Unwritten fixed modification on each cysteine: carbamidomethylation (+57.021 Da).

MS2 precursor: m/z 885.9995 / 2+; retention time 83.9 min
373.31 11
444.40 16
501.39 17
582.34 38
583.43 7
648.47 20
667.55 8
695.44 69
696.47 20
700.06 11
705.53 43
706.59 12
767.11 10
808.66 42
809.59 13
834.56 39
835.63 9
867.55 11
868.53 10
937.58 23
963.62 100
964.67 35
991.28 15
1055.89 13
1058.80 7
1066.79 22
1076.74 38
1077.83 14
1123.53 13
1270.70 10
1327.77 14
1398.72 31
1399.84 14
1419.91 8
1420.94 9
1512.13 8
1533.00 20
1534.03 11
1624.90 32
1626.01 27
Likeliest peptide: [+26.0157]-IVLDDLIEEGFGALIK
P(correct): 0.90
Alternatives: nothing close
Precursor mass error: +1.7 ppm
Explained intensity: 91%
Bond coverage: 12 of 15
Species: Bacillus subtilis
Precursor neutral mass: 1769.984 Da
Annotated peaks:
| m/z | ion |
|---|---|
| 373.31 | y3 |
| 444.40 | y4 |
| 501.39 | y5 |
| 582.34 | b5 |
| 583.43 | b5 13C |
| 648.47 | y6 |
| 667.55 | a6 |
| 695.44 | b6 |
| 696.47 | b6 13C |
| 705.53 | y7 |
| 706.59 | y7 13C |
| 767.11 | y14^2 |
| 808.66 | b7 |
| 809.59 | b7 13C |
| 834.56 | y8 |
| 835.63 | y8 13C |
| 937.58 | b8 |
| 963.62 | y9 |
| 964.67 | y9 13C |
| 1058.80 | y10-H2O |
| 1066.79 | b9 |
| 1076.74 | y10 |
| 1077.83 | y10 13C |
| 1123.53 | b10 |
| 1270.70 | b11 |
| 1327.77 | b12 |
| 1398.72 | b13 |
| 1399.84 | b13 13C |
| 1419.91 | y13 |
| 1533.00 | y14 |
| 1534.03 | y14 13C |
| 1624.90 | b15 |
| 1626.01 | b15 13C |

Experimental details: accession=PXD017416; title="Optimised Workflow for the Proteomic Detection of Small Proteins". Biological source: Bacillus subtilis subsp. subtilis str. 168. Recorded for this sample: strain: 168 trp+; material: cells (intracellular proteins); extract: Lys-C digest; method: LTQ Orbitrap Elite, CID. Peptides were fragmented with CID. Fragment masses are of low resolution, good to about 0.5 m/z.